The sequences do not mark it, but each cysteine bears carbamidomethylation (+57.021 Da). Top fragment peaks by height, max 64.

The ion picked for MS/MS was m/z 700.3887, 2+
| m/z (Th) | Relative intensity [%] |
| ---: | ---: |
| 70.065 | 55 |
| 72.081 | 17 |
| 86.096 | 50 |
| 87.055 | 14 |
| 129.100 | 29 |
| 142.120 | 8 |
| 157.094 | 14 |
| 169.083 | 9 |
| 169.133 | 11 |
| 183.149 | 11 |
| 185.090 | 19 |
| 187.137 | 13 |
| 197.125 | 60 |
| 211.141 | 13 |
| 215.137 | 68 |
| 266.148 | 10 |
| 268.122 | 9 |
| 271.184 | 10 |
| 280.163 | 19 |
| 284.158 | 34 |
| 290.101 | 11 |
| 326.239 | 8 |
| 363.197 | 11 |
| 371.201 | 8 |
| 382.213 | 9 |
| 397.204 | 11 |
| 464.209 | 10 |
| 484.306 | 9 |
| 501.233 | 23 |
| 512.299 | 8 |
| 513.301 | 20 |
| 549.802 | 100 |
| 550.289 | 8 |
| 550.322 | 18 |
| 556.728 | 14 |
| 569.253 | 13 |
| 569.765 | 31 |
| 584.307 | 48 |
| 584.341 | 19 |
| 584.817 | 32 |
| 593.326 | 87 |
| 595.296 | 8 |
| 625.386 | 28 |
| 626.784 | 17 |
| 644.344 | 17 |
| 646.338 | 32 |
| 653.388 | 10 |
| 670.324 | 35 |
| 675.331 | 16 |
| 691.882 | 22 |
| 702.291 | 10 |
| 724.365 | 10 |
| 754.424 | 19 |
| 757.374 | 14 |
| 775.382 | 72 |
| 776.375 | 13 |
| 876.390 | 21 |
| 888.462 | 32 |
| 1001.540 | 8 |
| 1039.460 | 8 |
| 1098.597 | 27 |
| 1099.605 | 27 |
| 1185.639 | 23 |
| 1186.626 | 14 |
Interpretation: ITSPLLEPSSVEK
P(correct): 99%
Lower-ranked matches: none found
Mods: none; Chemical formula: C62H106N14O22; Error: +1.6 ppm; Bond coverage: 6 of 12; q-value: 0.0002; Source protein: Proteasome subunit alpha type (L484_024735, W9RD00); Measured neutral mass: 1398.763 Da; Order not shown by the fragments: I1-T2, P8-K13
Peak labels: 646.338: y6; 775.382: y7; 888.462: y8; 1001.540: y9; 1098.597: y10; 549.802: y10²⁺; 1185.639: y11; 593.326: y11²⁺; 215.137: b2; 512.299: b5; 625.386: b6; 754.424: b7; 129.100: y1-H2O; 757.374: y7-H2O; 584.307: y11-H2O²⁺; 584.817: y11-NH3²⁺; 197.125: b2-H2O; 284.158: b3-H2O; 484.306: a5; 691.882: p-NH3²⁺; 157.094: int(SP-CO); 183.149: int(PL-CO); 185.090: int(SP); 211.141: int(PL); 550.322: int(PLLEP); 70.065: immonium P; 72.081: immonium V; 86.096: immonium L/I; 1099.605: y10 isotope

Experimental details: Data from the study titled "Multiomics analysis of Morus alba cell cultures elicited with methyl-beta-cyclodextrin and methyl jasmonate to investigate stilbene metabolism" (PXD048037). Sample from Morus alba. Conditions of this sample: material: suspension culture cells; extract: total protein, phenol extraction, tryptic digest; time: 72 h. The protease used was trypsin. How were the spectra acquired? On 6550 iFunnel Q-TOF LC/MS, using CID.